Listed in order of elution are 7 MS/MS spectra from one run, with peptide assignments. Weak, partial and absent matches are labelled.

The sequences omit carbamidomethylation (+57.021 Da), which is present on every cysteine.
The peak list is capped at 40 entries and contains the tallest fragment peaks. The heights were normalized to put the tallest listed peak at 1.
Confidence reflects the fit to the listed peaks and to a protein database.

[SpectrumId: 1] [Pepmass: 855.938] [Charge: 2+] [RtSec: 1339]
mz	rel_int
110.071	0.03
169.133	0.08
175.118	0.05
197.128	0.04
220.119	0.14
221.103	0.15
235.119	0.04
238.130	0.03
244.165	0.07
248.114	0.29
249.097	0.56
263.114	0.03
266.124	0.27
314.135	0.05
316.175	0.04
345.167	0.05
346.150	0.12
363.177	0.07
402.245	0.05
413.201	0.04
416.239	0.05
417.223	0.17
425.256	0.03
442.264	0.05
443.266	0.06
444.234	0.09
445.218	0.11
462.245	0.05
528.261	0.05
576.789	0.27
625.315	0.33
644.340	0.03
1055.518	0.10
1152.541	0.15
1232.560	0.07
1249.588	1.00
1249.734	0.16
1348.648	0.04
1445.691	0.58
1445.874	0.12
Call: QHPVPPPAQN[Deamidated]QNQVR
Estimated confidence: 45%
Runners-up: QHPVPPPAQ[Deamidated]NQNQVR (35%); QHPVPPPAQNQN[Deamidated]QVR (10%)
The fragments leave the site open.
Protein's organism: Homo sapiens
What each peak is (best match): immonium H = 110.071; PV-CO internal = 169.133; y_1 = 175.118; PV internal = 197.128; HP internal = 235.119; a_2 = 238.130; b_2-H2O = 248.114; b_2-NH3 = 249.097; b_2 = 266.124; b_3-H2O = 345.167; b_3-NH3 = 346.150; b_3 = 363.177; y_3 = 402.245; b_4-H2O = 444.234; b_4-NH3 = 445.218; b_4 = 462.245; y_9^2 = 528.261; y_10^2 = 576.789; y_11^2 = 625.315; y_5 = 644.340; y_9 = 1055.518

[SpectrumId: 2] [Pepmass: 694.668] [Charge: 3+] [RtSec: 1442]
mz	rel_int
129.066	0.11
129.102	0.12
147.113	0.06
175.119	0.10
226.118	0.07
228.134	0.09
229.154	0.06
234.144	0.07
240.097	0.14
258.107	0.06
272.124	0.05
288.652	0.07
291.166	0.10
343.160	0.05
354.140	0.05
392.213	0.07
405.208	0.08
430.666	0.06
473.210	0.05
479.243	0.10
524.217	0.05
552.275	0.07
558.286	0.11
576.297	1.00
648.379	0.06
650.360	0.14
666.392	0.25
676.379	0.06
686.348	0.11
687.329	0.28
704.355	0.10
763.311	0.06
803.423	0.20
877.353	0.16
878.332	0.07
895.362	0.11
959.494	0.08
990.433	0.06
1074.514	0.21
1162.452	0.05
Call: EQNTGHNNIN[Deamidated]GVVQPSGTSK
Estimated confidence: 90%
Runners-up: nothing close
Calculated mass: 2080.9774 Da; Backbone bonds with an ion: 9 of 19; Protein's organism: Homo sapiens
What each peak is: y_1-H2O = 129.102; y_1 = 147.113; QP internal = 226.118; NI internal = 228.134; y_2 = 234.144; b_2-H2O = 240.097; b_2 = 258.107; N[Deamidated]GV internal = 272.124; y_6^2 = 288.652; NIN[Deamidated] internal = 343.160; b_3-H2O = 354.140; y_4 = 392.213; y_5 = 479.243; y_6-H2O = 558.286; y_6 = 576.297; y_7-H2O = 686.348; y_7-NH3 = 687.329; y_7 = 704.355; b_7-H2O = 763.311; y_8 = 803.423; b_8-H2O = 877.353; b_8-NH3 = 878.332; b_8 = 895.362; b_9-H2O = 990.433

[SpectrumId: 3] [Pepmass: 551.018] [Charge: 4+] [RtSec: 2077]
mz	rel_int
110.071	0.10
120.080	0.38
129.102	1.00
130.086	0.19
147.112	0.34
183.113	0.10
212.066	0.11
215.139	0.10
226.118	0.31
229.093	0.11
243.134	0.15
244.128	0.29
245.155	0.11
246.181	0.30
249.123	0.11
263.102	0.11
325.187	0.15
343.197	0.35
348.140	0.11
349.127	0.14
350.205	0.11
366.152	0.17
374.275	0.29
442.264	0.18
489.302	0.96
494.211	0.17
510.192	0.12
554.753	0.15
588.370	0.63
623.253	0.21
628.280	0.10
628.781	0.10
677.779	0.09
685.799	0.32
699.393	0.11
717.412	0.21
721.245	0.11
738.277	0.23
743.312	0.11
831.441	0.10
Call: NNHQEDKIEFDNEVDKVK
Estimated confidence: 99%
Runners-up: nothing close
Calculated mass: 2200.0396 Da; Backbone bonds with an ion: 13 of 17; Protein's organism: Homo sapiens
What each peak is: immonium H = 110.071; immonium F = 120.080; y_1-H2O = 129.102; y_1-NH3 = 130.086; y_1 = 147.112; b_2-NH3 = 212.066; IE-CO internal = 215.139; b_2 = 229.093; IE internal = 243.134; DK internal = 244.128; y_4^2 = 245.155; y_2 = 246.181; FD internal = 263.102; VDK internal = 343.197; b_3-H2O = 348.140; b_3-NH3 = 349.127; y_6-H2O^2 = 350.205; b_3 = 366.152; y_3 = 374.275; VDKV internal = 442.264; y_4 = 489.302; b_4 = 494.211; HQED internal = 510.192; b_9^2 = 554.753; y_5 = 588.370; b_5 = 623.253; b_11^2 = 685.799; y_6 = 717.412; b_6-NH3 = 721.245; b_6 = 738.277

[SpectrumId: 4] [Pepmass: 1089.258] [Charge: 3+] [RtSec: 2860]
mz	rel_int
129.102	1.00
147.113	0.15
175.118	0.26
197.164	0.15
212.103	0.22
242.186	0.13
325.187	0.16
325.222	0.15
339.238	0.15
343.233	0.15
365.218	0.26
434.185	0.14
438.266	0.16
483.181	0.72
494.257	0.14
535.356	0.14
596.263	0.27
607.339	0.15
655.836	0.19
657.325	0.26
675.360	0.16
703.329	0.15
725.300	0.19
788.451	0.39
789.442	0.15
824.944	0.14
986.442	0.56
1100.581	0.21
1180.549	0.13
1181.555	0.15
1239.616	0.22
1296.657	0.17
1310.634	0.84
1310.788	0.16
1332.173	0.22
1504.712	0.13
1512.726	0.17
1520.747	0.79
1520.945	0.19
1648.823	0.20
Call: KITSSSAIYDNPNLIKPIPVKPSENQQQR
Estimated confidence: 90%
Runners-up: nothing close
Calculated mass: 3264.7466 Da; Backbone bonds with an ion: 7 of 28; Protein's organism: Homo sapiens
What each peak is: y_1 = 175.118; b_2 = 242.186; b_3-H2O = 325.222; b_3 = 343.233; y_11^2 = 655.836; b_7 = 675.360; b_8 = 788.451; y_14^2 = 824.944

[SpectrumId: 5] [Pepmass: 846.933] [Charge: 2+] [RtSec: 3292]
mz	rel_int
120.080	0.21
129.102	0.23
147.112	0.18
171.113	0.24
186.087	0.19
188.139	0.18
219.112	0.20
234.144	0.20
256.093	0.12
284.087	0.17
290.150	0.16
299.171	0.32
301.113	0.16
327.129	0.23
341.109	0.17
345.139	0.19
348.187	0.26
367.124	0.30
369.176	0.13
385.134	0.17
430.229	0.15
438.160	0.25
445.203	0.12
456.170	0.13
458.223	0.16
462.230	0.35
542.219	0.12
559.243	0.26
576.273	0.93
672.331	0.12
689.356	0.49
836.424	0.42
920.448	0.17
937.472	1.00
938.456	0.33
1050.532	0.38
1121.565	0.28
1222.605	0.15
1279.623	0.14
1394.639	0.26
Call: LGQN[Deamidated]GTAITFINNNSK
Estimated confidence: 98%
Runners-up: nothing close
Calculated mass: 1691.8479 Da; Backbone bonds with an ion: 10 of 15; Protein's organism: Homo sapiens
What each peak is: immonium F = 120.080; y_1-H2O = 129.102; y_1 = 147.112; b_2 = 171.113; GQ internal = 186.087; y_2 = 234.144; b_3 = 299.171; GQN[Deamidated] internal = 301.113; N[Deamidated]GTA internal = 345.139; y_3 = 348.187; y_4-NH3 = 445.203; y_4 = 462.230; y_5-NH3 = 559.243; y_5 = 576.273; y_6-NH3 = 672.331; y_6 = 689.356; y_7 = 836.424; y_8-NH3 = 920.448; y_8 = 937.472

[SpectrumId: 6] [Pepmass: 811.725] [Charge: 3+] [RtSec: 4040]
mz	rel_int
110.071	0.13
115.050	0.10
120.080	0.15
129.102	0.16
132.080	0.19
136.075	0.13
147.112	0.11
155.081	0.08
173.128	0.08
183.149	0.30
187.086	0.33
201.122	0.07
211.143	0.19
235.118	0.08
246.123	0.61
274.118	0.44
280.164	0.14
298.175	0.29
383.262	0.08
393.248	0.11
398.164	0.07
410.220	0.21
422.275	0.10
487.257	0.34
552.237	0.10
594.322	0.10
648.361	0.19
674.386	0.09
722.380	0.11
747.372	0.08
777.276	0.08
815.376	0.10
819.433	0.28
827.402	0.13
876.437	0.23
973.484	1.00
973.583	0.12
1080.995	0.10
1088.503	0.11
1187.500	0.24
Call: SWPLSISDSDSGLDPGPGAGDFKK
Estimated confidence: 90%
Runners-up: nothing close
Calculated mass: 2432.1496 Da; Backbone bonds with an ion: 7 of 23; Protein's organism: Homo sapiens
What each peak is: immonium F = 120.080; y_1-H2O = 129.102; y_1 = 147.112; a_2 = 246.123; b_2 = 274.118; PLS-H2O internal = 280.164; PLS internal = 298.175; PGAGD internal = 398.164; y_8^2 = 410.220; y_3 = 422.275; y_10^2 = 487.257; y_5 = 594.322; y_7 = 722.380; y_8 = 819.433

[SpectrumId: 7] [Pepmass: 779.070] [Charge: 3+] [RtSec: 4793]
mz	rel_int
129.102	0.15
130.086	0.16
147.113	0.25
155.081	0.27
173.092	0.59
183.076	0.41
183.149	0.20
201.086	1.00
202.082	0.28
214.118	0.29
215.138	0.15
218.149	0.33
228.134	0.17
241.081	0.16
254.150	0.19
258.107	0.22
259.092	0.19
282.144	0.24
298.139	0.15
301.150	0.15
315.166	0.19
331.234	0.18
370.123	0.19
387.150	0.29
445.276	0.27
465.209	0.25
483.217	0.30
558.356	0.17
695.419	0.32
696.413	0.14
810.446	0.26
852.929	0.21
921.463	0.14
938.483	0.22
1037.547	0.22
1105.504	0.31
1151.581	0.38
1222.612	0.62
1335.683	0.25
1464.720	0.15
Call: EAVNSLQEELANVQDHLNLAK
Estimated confidence: 90%
Runners-up: nothing close
Calculated mass: 2334.1816 Da; Backbone bonds with an ion: 8 of 20; Protein's organism: Homo sapiens
What each peak is: y_1-H2O = 129.102; y_1-NH3 = 130.086; y_1 = 147.113; a_2 = 173.092; b_2-H2O = 183.076; b_2 = 201.086; NS internal = 202.082; VN internal = 214.118; y_2 = 218.149; VQ internal = 228.134; EE-H2O internal = 241.081; QE internal = 258.107; EE internal = 259.092; b_3-H2O = 282.144; VNS internal = 301.150; NSL internal = 315.166; y_3 = 331.234; QEE internal = 387.150; y_4 = 445.276; b_5-H2O = 483.217; y_5 = 558.356; y_6 = 695.419; y_7 = 810.446; y_15-NH3^2 = 852.929

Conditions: The sample analysed here came from Homo sapiens. Digestion protease: trypsin. Fragmentation mode: HCD.